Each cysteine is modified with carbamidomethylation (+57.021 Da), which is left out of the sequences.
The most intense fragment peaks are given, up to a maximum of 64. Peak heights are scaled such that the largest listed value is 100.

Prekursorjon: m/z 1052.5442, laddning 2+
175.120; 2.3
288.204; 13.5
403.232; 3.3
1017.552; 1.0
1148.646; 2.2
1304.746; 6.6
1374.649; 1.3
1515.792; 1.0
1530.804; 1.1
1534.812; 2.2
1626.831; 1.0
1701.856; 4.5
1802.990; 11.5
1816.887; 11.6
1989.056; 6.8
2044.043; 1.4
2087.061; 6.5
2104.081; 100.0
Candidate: DADIAAGADRPLAVHLDDLR
Confidence: probable, 90%
Next best: nothing close
Calculated mass: 2103.0709 Da; Precursor error: +1.4 ppm; Matched intensity: 92%; Bonds covered: 7 of 19; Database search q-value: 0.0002; From protein: Mycothiol-dependent maleylpyruvate isomerase (SRIMR7_31320, A0ABY3ZA57); Location: 86-105; Organism: Streptomyces rimosus; Neutral mass: 2103.074 Da
Peaks accounted for: y1 at 175.12, y2 at 288.20, y3 at 403.23, y10 at 1148.65, y11 at 1304.75, y14-NH3 at 1530.80, b17 at 1701.86, y17 at 1802.99, b18 at 1816.89, y19 at 1989.06, parent at 2104.08

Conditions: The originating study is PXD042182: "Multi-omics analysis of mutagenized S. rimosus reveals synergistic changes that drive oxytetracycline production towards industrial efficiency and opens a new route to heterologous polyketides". Sampled organism(s): Streptomyces rimosus subsp. rimosus. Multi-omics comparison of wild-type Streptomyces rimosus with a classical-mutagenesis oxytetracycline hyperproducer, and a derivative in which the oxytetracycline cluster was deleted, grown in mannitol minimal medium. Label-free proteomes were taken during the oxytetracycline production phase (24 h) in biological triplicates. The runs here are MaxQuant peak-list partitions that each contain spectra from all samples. Enzymatic digestion was performed using trypsin. Run on Q Exactive HF. Fragment peaks have been charge-reduced to 1+ wherever their charge could be determined.